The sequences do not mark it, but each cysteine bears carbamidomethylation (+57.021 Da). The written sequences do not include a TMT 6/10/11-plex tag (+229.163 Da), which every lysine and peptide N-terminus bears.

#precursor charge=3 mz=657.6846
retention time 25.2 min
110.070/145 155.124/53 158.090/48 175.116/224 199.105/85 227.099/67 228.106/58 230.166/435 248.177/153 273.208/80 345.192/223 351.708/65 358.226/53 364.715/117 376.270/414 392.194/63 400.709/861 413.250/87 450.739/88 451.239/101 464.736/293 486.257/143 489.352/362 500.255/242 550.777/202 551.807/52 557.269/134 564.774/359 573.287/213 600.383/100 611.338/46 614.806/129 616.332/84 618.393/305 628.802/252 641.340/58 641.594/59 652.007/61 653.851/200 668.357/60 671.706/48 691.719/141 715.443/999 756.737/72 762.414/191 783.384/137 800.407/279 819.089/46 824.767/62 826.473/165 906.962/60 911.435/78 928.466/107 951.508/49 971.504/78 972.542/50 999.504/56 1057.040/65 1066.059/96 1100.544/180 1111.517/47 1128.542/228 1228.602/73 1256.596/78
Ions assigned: 376.270 y1 +K; 489.352 y2 +L; 618.393 y3 +E; 715.443 y4 +P; 358.226 y4++; 972.542 y6 +EQ; 800.407 b5; 400.709 b5++; 928.466 b6 +Q; 464.736 b6++; 999.504 b7 +A; 500.255 b7++; 1128.542 b8 +E; 564.774 b8++; 1256.596 b9 +Q; 628.802 b9++; 600.383 y3-H2O; 826.473 y5-NH3; 413.250 y5-H2O++; 611.338 b3-NH3; 668.357 b4-NH3; 783.384 b5-NH3; 392.194 b5-NH3++; 911.435 b6-NH3; 1111.517 b8-NH3; 971.504 a7; 1100.544 a8; 1228.602 a9; 652.007 precursor-NH3+++; 199.105 int. PE-CO; 227.099 int. PE; 230.166 tag ion
Top candidate: RQNGDQAEQPELK
Certainty: confident, 99%
Modified residues: only the fixed ones | Theoretical neutral mass: 1970.0587 Da | Bond coverage: 8 of 12 | Protein match: Forkhead box protein K2 (Foxk2, Q3UCQ1) | Location: 609-621 | Taxon: Mus musculus | Measured neutral mass: 1970.032 Da

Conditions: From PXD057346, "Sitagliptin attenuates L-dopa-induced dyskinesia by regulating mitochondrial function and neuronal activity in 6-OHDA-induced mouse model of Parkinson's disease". Taxon: Mus musculus. Sample conditions: run type: fraction series; material: striatum; mixed conditions: vehicle + L-dopa and sitagliptin + L-dopa; fraction: fraction 01. The protease used was trypsin. The fragmentation method was HCD, and the measurements were made on Orbitrap Exploris 240.